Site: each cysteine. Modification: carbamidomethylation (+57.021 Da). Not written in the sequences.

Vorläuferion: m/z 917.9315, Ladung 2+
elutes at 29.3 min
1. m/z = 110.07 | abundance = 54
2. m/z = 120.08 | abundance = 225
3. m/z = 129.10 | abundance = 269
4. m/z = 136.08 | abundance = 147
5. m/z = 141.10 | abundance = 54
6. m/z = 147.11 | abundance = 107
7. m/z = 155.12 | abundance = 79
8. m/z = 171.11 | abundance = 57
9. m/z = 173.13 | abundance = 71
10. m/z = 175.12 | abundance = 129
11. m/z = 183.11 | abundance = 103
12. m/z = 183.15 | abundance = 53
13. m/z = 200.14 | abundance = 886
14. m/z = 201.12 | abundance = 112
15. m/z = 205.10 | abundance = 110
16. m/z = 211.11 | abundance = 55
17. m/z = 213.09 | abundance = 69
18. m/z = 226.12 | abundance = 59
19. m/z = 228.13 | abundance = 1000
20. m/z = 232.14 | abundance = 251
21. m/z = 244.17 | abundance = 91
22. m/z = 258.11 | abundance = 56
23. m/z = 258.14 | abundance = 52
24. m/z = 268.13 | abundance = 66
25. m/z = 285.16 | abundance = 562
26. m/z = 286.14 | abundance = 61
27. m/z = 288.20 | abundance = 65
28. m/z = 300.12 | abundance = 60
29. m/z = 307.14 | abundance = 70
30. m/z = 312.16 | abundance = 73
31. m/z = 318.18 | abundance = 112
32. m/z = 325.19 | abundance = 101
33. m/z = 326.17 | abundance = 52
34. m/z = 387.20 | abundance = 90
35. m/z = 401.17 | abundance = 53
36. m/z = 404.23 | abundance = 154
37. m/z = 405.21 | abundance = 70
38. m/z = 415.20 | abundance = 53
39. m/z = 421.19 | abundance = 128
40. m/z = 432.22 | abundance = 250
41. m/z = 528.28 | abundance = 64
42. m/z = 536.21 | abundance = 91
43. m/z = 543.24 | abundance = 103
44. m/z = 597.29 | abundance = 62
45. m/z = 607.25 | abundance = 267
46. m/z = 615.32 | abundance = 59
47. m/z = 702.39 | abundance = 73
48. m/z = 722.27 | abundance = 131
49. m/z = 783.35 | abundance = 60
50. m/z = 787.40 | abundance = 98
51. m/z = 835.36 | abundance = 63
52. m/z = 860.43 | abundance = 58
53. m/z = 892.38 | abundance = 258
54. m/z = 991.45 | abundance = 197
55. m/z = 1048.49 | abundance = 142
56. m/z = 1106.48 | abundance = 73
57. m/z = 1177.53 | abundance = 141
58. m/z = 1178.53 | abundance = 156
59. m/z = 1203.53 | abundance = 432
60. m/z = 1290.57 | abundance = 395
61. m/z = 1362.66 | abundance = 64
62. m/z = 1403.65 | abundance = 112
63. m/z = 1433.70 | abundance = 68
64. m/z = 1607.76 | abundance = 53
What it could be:
  NIGFISPDVGLDADNCK [99%]
Monoisotopic mass: 1833.8567 Da | Intensity explained: 74% | Bond coverage: 15 of 16 | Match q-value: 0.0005 | Order not fixed by the main ion series: N1-I2
Labelled peaks: 120.08 (imm(F)), 129.10 (y1-H2O), 147.11 (y1), 171.11 (int(IG)), 173.13 (int(IS-CO)), 183.11 (int(IS-H2O)), 200.14 (a2), 201.12 (int(IS)), 205.10 (int(GF)), 211.11 (b2-NH3), 213.09 (int(PD)), 228.13 (b2), 268.13 (b3-NH3), 285.16 (b3), 286.14 (int(GLD)), 300.12 (int(SPD)), 307.14 (y2), 312.16 (int(PDV)), 318.18 (int(IGF)), 404.23 (a4), 405.21 (int(GFIS)), 415.20 (b4-NH3), 421.19 (y3), 432.22 (b4), 528.28 (b5-NH3), 536.21 (y4), 607.25 (y5), 615.32 (b6-NH3), 722.27 (y6), 835.36 (y7), 892.38 (y8), 991.45 (y9), 1106.48 (y10), 1203.53 (y11), 1290.57 (y12), 1403.65 (y13)

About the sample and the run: Enzyme: trypsin. The peptides were measured on Q Exactive.